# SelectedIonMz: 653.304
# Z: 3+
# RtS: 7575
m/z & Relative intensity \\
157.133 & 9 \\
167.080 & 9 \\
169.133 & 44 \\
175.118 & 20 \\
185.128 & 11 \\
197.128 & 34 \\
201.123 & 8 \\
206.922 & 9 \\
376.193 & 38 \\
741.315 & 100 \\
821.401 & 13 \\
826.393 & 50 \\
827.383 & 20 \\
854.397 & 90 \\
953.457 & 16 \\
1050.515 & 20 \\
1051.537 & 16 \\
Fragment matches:
- y1, 175.12
- y3, 376.19
- y6, 741.32
- y7, 854.40
- y8, 953.46
- y9, 1050.52
- internal-PV-CO, 169.13
- internal-PV, 197.13
- internal-SL, 201.12
Rank 1: YGDQM(+15.99)PSLPVLSYDNSR
Estimated probability: 90%
Molecular formula: C84H128N22O30S | Calculated monoisotopic mass: 1956.8887 Da | Share of listed intensity explained: 73% | Bond coverage: 6 of 16 | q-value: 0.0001 | Precursor neutral mass: 1956.890 Da

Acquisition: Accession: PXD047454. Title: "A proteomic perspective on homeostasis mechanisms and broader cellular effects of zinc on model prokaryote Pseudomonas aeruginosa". Organism(s): Pseudomonas aeruginosa PAO1. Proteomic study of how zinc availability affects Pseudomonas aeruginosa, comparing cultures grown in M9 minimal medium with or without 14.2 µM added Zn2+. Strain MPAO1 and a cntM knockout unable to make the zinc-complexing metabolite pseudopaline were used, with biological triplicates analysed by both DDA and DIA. The sample: material: cells; medium: M9 minimal medium; time: 16 h (mid-log phase). The proteins had been digested by trypsin. Data acquired on Q Exactive.